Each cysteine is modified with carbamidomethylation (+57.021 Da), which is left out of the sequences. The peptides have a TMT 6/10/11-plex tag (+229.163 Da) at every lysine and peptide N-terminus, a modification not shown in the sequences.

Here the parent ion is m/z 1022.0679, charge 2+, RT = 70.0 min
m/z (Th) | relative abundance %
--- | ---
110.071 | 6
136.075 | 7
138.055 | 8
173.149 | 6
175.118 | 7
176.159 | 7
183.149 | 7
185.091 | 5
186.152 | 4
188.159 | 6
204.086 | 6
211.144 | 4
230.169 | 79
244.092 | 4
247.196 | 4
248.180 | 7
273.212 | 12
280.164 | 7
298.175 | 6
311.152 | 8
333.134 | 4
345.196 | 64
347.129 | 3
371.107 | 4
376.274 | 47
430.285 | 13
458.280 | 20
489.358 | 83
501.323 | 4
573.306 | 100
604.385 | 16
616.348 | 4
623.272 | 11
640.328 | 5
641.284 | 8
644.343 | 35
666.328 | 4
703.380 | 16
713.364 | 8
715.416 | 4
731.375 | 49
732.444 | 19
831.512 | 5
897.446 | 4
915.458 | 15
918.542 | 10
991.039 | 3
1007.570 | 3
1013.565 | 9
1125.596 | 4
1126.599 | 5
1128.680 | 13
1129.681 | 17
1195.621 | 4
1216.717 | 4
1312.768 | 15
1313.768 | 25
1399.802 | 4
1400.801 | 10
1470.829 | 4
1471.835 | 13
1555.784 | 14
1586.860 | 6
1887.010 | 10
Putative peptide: DIDASPSPLSVQDLK 99%
Modified residues: only the fixed ones
Monoisotopic mass: 2042.1301 Da
Cleavages seen: 12 of 14
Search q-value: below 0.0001
Protein: SURP and G-patch domain-containing protein 1 (Sugp1, Q8CH02)
Stretches of unproven order: P6-S7, P8-L9
Annotated peaks:
| m/z | ion |
|---|---|
| 183.149 | internal PL-CO |
| 185.091 | internal SP |
| 211.144 | internal PL |
| 230.169 | intact tag |
| 244.092 | internal QD |
| 280.164 | internal SPL-H2O |
| 298.175 | internal SPL |
| 345.196 | b1 |
| 376.274 | y1 |
| 430.285 | a2 |
| 458.280 | b2 |
| 489.358 | y2 |
| 573.306 | b3 |
| 604.385 | y3 |
| 616.348 | a4 |
| 640.328 | internal PLSVQD |
| 644.343 | b4 |
| 703.380 | a5 |
| 713.364 | b5-H2O |
| 715.416 | y4-NH3 |
| 731.375 | b5 |
| 732.444 | y4 |
| 831.512 | y5 |
| 897.446 | b7-H2O |
| 915.458 | b7 |
| 918.542 | y6 |
| 1013.565 | p-NH3^2 |
| 1125.596 | b9 |
| 1126.599 | b9 iso1 |
| 1128.680 | y8 |
| 1129.681 | y8 iso1 |
| 1312.768 | y10 |
| 1399.802 | y11 |
| 1470.829 | y12 |

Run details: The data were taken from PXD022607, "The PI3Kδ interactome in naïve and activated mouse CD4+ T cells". Sample from Mus musculus. The sample: material: CD4+ T cell blasts; extract: streptavidin affinity purification; mixed: p110δ-AviTag vs control pull-down, unstimulated vs TCR-stimulated. Digest: trypsin. Fragment spectra were generated by HCD and measured on Q Exactive Plus.